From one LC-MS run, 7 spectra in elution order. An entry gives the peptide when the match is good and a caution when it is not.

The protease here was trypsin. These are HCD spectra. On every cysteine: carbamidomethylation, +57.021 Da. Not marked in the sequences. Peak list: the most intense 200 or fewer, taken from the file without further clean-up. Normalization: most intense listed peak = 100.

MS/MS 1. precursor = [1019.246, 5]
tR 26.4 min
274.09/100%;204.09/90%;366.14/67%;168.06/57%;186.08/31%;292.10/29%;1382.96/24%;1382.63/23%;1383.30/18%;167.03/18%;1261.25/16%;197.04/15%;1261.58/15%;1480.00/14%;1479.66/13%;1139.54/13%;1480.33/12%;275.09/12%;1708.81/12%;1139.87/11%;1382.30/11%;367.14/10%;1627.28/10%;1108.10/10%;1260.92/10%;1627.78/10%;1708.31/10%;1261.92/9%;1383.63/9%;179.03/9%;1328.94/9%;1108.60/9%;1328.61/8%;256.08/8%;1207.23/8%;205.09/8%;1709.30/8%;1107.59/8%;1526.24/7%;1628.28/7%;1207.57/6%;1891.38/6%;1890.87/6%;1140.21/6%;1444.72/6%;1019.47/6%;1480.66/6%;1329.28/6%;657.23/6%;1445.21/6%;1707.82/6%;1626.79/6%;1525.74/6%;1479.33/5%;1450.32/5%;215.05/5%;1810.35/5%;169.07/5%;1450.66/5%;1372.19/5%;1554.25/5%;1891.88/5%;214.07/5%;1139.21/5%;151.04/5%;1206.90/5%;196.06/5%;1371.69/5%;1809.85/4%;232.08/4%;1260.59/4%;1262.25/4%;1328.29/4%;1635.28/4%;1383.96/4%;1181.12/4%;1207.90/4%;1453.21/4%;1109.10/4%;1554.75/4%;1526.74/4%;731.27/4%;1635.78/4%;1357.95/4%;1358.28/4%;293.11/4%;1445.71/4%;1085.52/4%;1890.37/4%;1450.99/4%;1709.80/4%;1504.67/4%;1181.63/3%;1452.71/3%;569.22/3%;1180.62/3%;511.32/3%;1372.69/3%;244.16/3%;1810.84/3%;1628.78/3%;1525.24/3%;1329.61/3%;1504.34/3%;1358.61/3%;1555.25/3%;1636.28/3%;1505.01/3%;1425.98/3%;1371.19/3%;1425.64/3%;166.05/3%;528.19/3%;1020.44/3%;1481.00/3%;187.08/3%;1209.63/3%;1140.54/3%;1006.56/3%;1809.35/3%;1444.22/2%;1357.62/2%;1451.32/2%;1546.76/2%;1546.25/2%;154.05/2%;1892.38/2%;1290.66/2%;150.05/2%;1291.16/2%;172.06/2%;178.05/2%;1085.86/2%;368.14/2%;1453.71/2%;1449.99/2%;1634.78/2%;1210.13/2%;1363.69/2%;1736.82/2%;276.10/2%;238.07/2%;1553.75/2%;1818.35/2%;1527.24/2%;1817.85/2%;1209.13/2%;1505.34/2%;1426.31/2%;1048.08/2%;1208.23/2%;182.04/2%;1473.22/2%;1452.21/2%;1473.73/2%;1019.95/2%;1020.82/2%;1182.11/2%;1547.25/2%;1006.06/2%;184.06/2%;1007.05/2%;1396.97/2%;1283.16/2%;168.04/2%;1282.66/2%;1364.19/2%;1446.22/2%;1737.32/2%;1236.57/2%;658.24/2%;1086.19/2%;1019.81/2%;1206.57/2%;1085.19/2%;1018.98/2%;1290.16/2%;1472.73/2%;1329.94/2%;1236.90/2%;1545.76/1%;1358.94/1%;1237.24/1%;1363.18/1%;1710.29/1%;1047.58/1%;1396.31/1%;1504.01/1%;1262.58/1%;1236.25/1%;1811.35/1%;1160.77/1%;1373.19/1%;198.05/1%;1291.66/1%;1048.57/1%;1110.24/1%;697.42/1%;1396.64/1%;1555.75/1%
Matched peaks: no assignments
Possible identities: unidentified

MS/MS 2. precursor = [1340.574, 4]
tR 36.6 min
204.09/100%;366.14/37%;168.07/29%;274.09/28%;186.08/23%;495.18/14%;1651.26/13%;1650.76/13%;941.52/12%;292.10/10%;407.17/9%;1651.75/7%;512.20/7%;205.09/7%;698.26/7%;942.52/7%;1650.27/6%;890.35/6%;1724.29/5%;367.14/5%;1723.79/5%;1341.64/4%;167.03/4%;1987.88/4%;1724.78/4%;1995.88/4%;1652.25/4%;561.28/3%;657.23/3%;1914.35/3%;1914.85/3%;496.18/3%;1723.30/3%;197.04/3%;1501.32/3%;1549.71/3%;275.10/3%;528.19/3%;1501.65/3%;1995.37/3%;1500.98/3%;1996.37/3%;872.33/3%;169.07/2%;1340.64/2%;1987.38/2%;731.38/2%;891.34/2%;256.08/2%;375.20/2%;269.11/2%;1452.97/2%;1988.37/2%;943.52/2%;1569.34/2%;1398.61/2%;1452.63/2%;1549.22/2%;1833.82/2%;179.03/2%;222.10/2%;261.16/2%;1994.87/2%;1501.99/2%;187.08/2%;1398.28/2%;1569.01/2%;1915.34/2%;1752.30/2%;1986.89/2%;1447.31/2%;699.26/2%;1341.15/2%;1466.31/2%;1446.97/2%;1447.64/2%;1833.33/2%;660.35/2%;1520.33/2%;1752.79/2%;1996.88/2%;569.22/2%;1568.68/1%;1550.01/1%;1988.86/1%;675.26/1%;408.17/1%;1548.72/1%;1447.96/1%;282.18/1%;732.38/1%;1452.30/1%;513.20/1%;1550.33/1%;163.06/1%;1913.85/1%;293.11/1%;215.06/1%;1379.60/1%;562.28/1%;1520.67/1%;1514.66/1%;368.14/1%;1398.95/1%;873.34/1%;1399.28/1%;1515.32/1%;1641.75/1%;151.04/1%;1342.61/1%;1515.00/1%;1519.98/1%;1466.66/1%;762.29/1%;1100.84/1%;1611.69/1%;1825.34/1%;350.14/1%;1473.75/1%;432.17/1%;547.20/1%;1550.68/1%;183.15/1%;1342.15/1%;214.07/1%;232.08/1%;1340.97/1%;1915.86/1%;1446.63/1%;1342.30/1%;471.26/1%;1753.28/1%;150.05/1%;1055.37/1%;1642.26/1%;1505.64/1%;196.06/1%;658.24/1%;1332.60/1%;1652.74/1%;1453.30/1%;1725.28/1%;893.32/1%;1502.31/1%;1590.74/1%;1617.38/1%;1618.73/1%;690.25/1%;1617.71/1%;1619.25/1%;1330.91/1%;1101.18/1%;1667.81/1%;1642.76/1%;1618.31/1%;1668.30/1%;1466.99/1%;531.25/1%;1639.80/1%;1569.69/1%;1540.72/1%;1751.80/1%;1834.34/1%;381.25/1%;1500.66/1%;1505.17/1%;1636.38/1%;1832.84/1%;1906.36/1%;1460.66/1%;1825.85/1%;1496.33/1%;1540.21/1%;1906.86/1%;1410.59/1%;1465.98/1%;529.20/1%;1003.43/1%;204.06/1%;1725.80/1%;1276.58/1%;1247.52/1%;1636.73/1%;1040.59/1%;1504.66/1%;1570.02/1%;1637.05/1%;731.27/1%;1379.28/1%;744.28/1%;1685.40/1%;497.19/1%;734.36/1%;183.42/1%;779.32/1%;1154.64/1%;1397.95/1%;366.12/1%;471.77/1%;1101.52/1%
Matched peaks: 261.16 (y3), 375.20 (y4), 561.28 (y5), 660.35 (y6), 731.38 (y7), 941.52 (y9), 1473.75 (y14), 269.11 (b2), 432.17 (b3), 547.20 (b4), 675.26 (b5), 762.29 (b6), 890.35 (b7), 872.33 (b7-18), 168.07 (HexNAc-2H2O oxonium), 186.08 (HexNAc-H2O oxonium), 204.09 (HexNAc oxonium), 274.09 (NeuAc-H2O oxonium), 292.10 (NeuAc oxonium), 366.14 (HexHexNAc oxonium), 512.20 (HexHexNAcFuc oxonium), 528.19 (Hex2HexNAc oxonium), 657.23 (HexHexNAcNeuAc oxonium), 1548.72 (Y0(2+)), 1650.27 (Y1(2+)), 1723.30 (Y1+Fuc(2+)), 1913.85 (Y4(2+)), 1994.87 (Y5(2+)), 282.18 (internal PIA), 381.25 (internal VPIA), 734.36 (internal PPYYNV), 169.07 (HexNAc-2H2O oxonium+i), 187.08 (HexNAc-H2O oxonium+i), 205.09 (HexNAc oxonium+i), 275.10 (NeuAc-H2O oxonium+i), 293.11 (NeuAc oxonium+i), 367.14 (HexHexNAc oxonium+i), 368.14 (HexHexNAc oxonium+2i), 513.20 (HexHexNAcFuc oxonium+i), 529.20 (Hex2HexNAc oxonium+i), 562.28 (y5+i), 658.24 (HexHexNAcNeuAc oxonium+i), 732.38 (y7+i), 873.34 (b7-18+i), 891.34 (b7+i), 942.52 (y9+i), 943.52 (y9+2i), 1549.22 (Y0(2+)+i), 1549.71 (Y0(2+)+2i), 1650.76 (Y1(2+)+i), 1651.26 (Y1(2+)+2i), 1651.75 (Y1(2+)+3i), 1723.79 (Y1+Fuc(2+)+i), 1724.29 (Y1+Fuc(2+)+2i), 1724.78 (Y1+Fuc(2+)+3i), 1914.35 (Y4(2+)+i), 1914.85 (Y4(2+)+2i), 1915.34 (Y4(2+)+3i), 1995.37 (Y5(2+)+i), 1995.88 (Y5(2+)+2i), 1996.37 (Y5(2+)+3i)
Possible identities:
1. MHYDQSQPPYYN[+2262.8143]VTAM[+15.9949]NVPIAVWNGGK (confidence 90%)

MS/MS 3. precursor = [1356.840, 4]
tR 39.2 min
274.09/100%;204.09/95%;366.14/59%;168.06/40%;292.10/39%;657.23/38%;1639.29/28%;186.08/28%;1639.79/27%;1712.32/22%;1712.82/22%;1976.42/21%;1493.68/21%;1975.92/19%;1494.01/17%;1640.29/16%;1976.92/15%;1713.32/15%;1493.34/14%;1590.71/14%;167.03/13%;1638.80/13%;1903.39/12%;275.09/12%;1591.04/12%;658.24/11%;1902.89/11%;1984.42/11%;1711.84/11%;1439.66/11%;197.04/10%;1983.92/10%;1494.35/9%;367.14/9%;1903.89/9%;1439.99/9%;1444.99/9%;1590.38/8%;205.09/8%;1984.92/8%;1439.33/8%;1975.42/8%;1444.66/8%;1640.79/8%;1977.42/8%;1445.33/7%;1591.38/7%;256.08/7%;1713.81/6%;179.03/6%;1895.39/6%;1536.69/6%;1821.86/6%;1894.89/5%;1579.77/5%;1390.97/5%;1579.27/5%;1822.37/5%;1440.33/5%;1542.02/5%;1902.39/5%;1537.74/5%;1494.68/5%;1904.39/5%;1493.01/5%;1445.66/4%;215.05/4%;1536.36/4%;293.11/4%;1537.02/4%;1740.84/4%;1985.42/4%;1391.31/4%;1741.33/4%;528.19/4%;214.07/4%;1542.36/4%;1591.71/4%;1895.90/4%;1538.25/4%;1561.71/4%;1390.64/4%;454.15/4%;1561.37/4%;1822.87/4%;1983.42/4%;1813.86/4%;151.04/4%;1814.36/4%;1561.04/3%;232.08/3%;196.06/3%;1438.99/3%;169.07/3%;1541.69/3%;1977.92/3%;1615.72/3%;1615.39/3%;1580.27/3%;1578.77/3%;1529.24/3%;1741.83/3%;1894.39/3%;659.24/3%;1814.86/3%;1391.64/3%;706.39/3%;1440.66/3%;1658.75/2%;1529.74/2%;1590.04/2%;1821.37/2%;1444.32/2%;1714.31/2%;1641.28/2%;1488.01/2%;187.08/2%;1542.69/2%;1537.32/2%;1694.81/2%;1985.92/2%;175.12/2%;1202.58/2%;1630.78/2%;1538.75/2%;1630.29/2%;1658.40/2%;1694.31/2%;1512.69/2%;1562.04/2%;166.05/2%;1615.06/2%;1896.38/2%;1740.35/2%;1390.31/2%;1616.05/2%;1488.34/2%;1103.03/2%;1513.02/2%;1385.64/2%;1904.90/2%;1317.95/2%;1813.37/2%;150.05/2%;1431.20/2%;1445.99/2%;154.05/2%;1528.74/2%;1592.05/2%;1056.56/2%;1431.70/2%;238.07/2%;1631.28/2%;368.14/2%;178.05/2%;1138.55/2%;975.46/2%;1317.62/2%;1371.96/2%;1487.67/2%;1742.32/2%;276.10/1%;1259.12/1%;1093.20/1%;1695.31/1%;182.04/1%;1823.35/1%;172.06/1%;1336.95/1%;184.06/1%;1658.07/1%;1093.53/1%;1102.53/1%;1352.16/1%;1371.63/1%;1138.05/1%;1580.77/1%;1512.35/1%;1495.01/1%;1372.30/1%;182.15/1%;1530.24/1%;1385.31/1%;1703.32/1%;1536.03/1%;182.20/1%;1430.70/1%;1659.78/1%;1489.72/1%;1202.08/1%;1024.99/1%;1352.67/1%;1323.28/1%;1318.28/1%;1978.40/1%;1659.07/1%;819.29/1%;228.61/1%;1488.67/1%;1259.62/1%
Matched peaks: 175.12 (y1), 706.39 (y6), 1489.72 (y13), 1102.53 (y20(2+)), 1138.05 (y21(2+)), 1202.08 (y22(2+)), 1430.70 (y26(2+)), 1056.56 (y9-17), 168.06 (HexNAc-2H2O oxonium), 186.08 (HexNAc-H2O oxonium), 204.09 (HexNAc oxonium), 274.09 (NeuAc-H2O oxonium), 292.10 (NeuAc oxonium), 366.14 (HexHexNAc oxonium), 528.19 (Hex2HexNAc oxonium), 657.23 (HexHexNAcNeuAc oxonium), 1638.80 (Y1(2+)), 1813.37 (Y2+Fuc(2+)), 1821.37 (Y3(2+)), 1902.39 (Y4(2+)), 1983.42 (Y5(2+)), 169.07 (HexNAc-2H2O oxonium+i), 187.08 (HexNAc-H2O oxonium+i), 205.09 (HexNAc oxonium+i), 275.09 (NeuAc-H2O oxonium+i), 276.10 (NeuAc-H2O oxonium+2i), 293.11 (NeuAc oxonium+i), 367.14 (HexHexNAc oxonium+i), 368.14 (HexHexNAc oxonium+2i), 658.24 (HexHexNAcNeuAc oxonium+i), 659.24 (HexHexNAcNeuAc oxonium+2i), 1103.03 (y20(2+)+i), 1138.55 (y21(2+)+i), 1202.58 (y22(2+)+i), 1431.20 (y26(2+)+i), 1431.70 (y26(2+)+2i), 1639.29 (Y1(2+)+i), 1639.79 (Y1(2+)+2i), 1640.29 (Y1(2+)+3i), 1813.86 (Y2+Fuc(2+)+i), 1814.36 (Y2+Fuc(2+)+2i), 1814.86 (Y2+Fuc(2+)+3i), 1821.86 (Y3(2+)+i), 1822.37 (Y3(2+)+2i), 1822.87 (Y3(2+)+3i), 1902.89 (Y4(2+)+i), 1903.39 (Y4(2+)+2i), 1903.89 (Y4(2+)+3i), 1983.92 (Y5(2+)+i), 1984.42 (Y5(2+)+2i), 1984.92 (Y5(2+)+3i)
Possible identities:
1. VN[+2350.8304]GTWLQAGVVSWGEGCAQPNRPGIYTR (confidence 90%)

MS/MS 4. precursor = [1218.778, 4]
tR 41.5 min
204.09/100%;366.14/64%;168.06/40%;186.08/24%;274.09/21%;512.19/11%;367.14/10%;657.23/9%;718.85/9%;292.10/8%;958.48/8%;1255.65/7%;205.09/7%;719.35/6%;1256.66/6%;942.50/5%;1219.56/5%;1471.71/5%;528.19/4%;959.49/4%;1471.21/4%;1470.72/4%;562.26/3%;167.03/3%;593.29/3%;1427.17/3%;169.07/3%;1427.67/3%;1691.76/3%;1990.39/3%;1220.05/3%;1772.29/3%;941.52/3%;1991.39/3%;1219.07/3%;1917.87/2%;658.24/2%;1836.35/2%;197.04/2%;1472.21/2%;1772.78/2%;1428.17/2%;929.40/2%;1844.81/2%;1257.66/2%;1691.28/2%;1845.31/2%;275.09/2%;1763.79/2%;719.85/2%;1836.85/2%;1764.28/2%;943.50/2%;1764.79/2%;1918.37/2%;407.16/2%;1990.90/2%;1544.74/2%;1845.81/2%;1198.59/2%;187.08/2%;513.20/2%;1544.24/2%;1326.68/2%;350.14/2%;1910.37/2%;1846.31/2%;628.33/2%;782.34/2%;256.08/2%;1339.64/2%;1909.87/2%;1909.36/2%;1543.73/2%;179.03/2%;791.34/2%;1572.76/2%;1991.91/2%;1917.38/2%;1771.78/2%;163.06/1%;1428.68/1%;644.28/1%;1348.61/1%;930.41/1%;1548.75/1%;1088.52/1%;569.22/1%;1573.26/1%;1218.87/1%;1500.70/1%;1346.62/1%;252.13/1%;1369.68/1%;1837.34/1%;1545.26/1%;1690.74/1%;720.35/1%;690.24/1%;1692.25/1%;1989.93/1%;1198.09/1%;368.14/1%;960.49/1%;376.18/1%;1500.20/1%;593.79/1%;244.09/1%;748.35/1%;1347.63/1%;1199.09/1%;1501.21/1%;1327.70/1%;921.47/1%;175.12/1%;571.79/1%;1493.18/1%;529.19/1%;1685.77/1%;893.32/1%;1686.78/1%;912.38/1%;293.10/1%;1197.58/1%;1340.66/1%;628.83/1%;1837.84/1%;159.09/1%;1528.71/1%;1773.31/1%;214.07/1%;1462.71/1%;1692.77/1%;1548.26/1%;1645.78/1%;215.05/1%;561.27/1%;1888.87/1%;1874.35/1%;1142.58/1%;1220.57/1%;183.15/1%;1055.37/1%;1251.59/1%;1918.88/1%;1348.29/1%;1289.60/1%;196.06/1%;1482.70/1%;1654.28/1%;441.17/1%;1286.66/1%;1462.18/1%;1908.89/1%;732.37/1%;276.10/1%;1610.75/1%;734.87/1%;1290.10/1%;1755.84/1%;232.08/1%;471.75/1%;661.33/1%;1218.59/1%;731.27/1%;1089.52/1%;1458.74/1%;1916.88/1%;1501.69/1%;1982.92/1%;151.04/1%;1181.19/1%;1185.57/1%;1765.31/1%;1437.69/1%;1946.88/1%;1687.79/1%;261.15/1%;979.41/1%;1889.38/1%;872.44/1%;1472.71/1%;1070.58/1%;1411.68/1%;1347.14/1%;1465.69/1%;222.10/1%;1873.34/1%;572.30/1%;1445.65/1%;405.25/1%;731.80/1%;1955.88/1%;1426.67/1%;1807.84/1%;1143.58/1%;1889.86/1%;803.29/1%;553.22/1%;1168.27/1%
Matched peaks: 175.12 (y1), 562.26 (y5), 748.35 (y6), 958.48 (y8), 1255.65 (y11), 628.33 (y11(2+)), 1326.68 (y12), 782.34 (b7), 929.40 (b8), 912.38 (b8-17), 168.06 (HexNAc-2H2O oxonium), 186.08 (HexNAc-H2O oxonium), 204.09 (HexNAc oxonium), 366.14 (HexHexNAc oxonium), 512.19 (HexHexNAcFuc oxonium), 528.19 (Hex2HexNAc oxonium), 1470.72 (Y1(2+)), 1543.73 (Y1+Fuc(2+)), 244.09 (internal DQ), 441.17 (internal PNND), 159.09 (imm(W)), 169.07 (HexNAc-2H2O oxonium+i), 187.08 (HexNAc-H2O oxonium+i), 205.09 (HexNAc oxonium+i), 367.14 (HexHexNAc oxonium+i), 368.14 (HexHexNAc oxonium+2i), 513.20 (HexHexNAcFuc oxonium+i), 529.19 (Hex2HexNAc oxonium+i), 628.83 (y11(2+)+i), 930.41 (b8+i), 959.49 (y8+i), 960.49 (y8+2i), 1256.66 (y11+i), 1257.66 (y11+2i), 1327.70 (y12+i), 1471.21 (Y1(2+)+i), 1471.71 (Y1(2+)+2i), 1472.21 (Y1(2+)+3i), 1544.24 (Y1+Fuc(2+)+i), 1544.74 (Y1+Fuc(2+)+2i)
Possible identities:
1. NPNNDQVFPNGTLAPSIPIWGGSWR with an N-glycan of about 2134 Da, composition not settled, taking the precursor as the M+1 isotope peak (confidence 90%)

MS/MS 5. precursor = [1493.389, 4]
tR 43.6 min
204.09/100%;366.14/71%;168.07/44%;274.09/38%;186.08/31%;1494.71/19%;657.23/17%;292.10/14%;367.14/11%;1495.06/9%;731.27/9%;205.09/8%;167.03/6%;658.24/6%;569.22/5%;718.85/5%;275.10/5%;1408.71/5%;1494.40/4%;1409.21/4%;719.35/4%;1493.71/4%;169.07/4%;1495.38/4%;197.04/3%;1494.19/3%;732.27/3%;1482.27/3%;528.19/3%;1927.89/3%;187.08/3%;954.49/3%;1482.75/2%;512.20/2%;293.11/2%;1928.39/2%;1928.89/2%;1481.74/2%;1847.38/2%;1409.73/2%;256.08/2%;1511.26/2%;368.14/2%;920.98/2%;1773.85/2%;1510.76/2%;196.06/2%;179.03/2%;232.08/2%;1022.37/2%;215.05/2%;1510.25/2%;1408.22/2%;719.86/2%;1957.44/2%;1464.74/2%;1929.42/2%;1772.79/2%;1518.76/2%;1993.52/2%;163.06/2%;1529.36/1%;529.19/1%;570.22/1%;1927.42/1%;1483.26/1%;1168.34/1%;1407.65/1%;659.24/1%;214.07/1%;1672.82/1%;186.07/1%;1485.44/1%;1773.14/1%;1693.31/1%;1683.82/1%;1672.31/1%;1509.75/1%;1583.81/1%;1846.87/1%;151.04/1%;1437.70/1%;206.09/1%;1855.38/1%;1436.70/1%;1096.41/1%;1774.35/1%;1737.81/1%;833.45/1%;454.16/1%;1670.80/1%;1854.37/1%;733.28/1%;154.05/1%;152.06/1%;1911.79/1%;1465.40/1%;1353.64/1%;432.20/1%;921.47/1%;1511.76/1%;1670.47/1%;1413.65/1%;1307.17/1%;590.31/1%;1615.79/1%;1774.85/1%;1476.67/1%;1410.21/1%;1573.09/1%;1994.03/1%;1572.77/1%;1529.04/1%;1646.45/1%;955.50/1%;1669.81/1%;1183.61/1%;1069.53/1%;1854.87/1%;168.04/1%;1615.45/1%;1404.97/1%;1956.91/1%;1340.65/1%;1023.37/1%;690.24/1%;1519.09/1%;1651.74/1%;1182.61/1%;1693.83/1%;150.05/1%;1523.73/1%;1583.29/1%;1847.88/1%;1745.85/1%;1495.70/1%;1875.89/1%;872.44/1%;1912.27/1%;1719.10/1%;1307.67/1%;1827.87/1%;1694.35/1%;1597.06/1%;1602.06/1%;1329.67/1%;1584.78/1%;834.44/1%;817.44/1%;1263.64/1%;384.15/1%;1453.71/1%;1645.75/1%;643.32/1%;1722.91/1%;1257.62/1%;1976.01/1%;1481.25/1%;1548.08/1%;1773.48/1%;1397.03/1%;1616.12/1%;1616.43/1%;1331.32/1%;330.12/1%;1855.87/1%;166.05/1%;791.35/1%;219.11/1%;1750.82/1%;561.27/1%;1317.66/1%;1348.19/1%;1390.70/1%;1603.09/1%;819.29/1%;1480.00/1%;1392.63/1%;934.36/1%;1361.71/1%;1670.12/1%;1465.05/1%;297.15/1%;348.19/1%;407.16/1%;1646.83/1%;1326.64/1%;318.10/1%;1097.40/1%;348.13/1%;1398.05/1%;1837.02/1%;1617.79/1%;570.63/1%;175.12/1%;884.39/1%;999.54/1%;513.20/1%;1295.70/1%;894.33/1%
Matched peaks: no assignments
Possible identities: unknown

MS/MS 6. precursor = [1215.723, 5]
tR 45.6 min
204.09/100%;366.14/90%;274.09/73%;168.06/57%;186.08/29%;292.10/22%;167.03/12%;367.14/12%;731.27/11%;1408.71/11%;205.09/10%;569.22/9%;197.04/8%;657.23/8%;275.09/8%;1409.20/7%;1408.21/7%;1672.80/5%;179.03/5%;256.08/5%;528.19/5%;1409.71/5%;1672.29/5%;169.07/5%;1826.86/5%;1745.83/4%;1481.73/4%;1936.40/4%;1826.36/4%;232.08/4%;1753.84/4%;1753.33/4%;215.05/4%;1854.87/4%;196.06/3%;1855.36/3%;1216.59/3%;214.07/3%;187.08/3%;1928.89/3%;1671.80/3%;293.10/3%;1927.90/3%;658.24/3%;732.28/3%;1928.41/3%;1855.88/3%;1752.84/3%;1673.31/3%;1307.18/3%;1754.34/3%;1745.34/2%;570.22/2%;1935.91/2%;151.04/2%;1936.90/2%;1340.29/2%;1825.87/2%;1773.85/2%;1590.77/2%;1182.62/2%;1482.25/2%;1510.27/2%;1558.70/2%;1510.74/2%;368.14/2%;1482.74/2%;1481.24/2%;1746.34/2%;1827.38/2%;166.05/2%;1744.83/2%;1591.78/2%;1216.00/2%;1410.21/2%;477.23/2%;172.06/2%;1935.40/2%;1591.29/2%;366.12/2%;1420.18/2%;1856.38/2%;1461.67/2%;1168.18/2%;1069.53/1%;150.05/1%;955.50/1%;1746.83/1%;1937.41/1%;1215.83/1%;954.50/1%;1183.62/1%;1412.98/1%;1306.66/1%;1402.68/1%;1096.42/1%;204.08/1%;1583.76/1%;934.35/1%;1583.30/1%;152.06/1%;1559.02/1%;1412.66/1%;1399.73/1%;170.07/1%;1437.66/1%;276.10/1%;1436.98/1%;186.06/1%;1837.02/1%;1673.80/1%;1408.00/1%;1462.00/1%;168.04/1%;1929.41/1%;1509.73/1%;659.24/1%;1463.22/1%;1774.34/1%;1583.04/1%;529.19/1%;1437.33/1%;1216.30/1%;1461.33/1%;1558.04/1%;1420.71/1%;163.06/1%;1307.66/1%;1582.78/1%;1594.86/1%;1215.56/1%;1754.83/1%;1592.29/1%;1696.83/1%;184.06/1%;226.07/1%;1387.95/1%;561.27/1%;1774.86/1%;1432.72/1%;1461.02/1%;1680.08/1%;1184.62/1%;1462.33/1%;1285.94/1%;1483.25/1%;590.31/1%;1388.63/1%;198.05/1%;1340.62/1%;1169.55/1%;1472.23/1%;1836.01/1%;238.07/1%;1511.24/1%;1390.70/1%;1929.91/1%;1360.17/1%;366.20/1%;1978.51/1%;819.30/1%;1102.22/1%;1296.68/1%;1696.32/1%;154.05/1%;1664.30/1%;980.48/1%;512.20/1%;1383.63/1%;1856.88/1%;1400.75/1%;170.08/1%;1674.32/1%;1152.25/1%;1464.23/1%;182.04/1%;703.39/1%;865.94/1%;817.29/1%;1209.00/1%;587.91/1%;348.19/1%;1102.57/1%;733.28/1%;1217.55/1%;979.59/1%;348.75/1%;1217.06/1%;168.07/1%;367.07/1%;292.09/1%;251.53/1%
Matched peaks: no assignments
Possible identities: unassigned

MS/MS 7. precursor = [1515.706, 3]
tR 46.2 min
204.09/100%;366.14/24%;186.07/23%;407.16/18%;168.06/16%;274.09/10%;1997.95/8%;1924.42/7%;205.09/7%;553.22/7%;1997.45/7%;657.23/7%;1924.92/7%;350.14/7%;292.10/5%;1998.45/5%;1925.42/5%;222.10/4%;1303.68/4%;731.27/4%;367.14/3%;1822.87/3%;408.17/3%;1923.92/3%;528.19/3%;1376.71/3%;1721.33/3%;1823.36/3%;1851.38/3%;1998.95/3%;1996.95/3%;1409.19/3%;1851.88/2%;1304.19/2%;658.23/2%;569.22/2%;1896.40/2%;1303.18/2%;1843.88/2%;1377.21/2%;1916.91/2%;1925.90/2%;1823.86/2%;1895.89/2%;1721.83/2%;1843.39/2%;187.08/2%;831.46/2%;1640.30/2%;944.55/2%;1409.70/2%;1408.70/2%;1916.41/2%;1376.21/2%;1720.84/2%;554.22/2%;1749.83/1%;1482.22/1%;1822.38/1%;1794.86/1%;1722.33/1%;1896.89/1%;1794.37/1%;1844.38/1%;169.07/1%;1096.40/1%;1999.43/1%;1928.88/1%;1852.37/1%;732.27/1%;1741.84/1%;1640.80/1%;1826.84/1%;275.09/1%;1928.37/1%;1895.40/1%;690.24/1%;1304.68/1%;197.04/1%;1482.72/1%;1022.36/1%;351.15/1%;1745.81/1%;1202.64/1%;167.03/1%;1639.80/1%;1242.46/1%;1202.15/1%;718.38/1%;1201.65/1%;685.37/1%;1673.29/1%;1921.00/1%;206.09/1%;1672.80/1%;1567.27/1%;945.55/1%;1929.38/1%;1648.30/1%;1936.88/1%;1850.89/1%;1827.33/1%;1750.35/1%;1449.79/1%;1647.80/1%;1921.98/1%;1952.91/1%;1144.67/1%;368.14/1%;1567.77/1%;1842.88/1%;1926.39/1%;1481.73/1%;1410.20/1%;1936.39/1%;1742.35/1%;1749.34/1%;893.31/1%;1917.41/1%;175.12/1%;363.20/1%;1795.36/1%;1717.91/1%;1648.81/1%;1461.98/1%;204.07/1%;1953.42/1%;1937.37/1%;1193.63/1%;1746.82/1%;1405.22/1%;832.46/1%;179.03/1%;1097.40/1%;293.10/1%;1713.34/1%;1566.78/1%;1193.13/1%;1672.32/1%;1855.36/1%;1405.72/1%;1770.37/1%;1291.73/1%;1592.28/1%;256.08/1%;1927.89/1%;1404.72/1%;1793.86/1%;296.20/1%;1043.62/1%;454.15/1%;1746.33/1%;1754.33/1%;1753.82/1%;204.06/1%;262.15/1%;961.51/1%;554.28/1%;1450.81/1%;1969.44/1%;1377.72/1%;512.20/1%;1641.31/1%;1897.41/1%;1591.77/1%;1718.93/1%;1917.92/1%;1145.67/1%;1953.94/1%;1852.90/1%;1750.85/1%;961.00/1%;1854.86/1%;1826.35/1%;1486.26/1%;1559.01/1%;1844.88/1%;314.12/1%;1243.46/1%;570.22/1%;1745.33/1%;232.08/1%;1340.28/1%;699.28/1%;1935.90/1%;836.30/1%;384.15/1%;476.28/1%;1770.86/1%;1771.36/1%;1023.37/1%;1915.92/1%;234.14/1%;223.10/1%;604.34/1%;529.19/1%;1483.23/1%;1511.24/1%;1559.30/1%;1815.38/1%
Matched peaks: no assignments
Possible identities: unassigned